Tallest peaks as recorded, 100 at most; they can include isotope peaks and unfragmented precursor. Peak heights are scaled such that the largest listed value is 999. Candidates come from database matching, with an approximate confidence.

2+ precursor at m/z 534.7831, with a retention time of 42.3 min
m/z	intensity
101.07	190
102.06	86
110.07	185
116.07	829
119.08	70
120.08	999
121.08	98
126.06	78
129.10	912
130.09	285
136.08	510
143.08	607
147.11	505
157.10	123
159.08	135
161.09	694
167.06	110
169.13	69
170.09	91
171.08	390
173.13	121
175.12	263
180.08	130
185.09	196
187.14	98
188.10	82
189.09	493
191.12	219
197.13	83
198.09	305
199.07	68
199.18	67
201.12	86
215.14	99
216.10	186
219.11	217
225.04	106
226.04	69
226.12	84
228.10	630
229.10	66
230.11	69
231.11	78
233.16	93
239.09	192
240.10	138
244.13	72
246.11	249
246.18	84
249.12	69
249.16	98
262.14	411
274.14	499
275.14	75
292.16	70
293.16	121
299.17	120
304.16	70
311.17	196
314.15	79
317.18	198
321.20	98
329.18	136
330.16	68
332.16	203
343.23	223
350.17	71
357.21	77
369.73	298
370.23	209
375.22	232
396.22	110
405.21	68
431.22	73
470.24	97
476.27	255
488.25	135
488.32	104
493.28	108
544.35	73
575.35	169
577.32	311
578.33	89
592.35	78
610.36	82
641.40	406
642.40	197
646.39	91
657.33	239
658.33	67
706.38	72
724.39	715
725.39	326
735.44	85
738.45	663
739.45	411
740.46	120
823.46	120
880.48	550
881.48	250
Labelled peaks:
immonium F	120.08
immonium F+i	121.08
y1-H2O	129.10
y1-NH3	130.09
y1	147.11
a2	161.09
b2-H2O	171.08
b2	189.09
b3-H2O	228.10
b3-H2O+i	229.10
y2-H2O	244.13
b3	246.11
y2	262.14
GVF internal	304.16
FTT-H2O internal	332.16
FTT internal	350.17
y3-H2O	357.21
y3	375.22
TGVF internal	405.21
y4	476.27
y5	577.32
y6-H2O	706.38
y6	724.39
y6+i	725.39
y7	823.46
y8	880.48
y8+i	881.48
ID: STGVFTTIDK
How sure: 0.99
Runners-up: none close
Modifications: none | Calculated mass: 1067.5499 Da | Error: +1.6 ppm | Explained intensity: 43% | Backbone bonds with an ion: 8 of 9 | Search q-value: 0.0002 | Observed mass: 1067.552 Da | Specificity: one end was not made by the enzyme | Order not fixed by the main ion series: S1-T2

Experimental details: The biological source of the sample is Drosophila melanogaster. Enzyme: trypsin. Recorded with HCD fragmentation (instrument: Q Exactive).